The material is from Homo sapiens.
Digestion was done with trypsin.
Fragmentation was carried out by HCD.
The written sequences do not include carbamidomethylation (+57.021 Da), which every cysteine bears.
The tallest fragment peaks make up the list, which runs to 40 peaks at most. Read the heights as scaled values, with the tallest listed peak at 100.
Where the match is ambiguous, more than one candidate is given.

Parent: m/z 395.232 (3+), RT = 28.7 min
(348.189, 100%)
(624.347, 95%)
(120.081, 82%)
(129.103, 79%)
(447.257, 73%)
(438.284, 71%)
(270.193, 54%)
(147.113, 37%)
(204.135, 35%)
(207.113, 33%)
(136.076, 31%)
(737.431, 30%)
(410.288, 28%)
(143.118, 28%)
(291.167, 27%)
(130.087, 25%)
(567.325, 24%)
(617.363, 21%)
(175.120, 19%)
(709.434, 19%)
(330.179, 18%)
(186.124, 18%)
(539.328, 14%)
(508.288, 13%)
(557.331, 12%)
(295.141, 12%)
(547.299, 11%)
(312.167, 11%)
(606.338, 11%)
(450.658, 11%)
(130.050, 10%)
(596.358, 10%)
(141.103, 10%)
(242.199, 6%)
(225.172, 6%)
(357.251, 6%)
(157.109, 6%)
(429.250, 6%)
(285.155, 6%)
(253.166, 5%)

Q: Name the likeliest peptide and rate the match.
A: RLPAEGLVGSGK
Confidence: 99%
Could also be: none in contention

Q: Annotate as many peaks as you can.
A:
348.189,y4
624.347,b6
129.103,y1-H2O
447.257,y5
438.284,b4
270.193,b2
147.113,y1
204.135,y2
737.431,b7
410.288,a4
291.167,y3
130.087,y1-NH3
567.325,b5
617.363,y7
175.120,b3-H2O++
709.434,a7
330.179,y4-H2O
186.124,y2-H2O
539.328,a5
606.338,b6-H2O
242.199,a2
429.250,y5-H2O
253.166,b2-NH3

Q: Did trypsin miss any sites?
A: 1 found, after R1.